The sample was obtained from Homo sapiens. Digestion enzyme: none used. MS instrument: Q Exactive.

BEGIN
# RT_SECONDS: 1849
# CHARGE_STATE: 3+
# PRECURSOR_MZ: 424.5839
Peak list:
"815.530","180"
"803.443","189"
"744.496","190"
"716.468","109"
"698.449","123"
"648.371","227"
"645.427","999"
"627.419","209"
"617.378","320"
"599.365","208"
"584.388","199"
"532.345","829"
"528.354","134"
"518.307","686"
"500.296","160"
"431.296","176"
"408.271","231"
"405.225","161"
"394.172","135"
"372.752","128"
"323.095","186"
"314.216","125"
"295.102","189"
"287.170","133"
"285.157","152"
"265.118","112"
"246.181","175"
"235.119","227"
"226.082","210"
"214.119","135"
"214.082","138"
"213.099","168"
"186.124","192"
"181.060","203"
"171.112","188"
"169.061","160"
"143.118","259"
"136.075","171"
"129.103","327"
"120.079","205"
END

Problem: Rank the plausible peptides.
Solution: ENGGVAVLTGKKV
Probability: 99%
Next best: nothing close

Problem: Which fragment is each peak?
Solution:
y2 246.181
y4 431.296
y5 532.345
y6 645.427
y7 744.496
y7(2+) 372.752
y8 815.530
y8(2+) 408.271
y6-H2O 627.419
y6-H2O(2+) 314.216
b2-H2O 226.082
int(GGV) 214.119
int(GGVA) 285.157
int(TGK) 287.170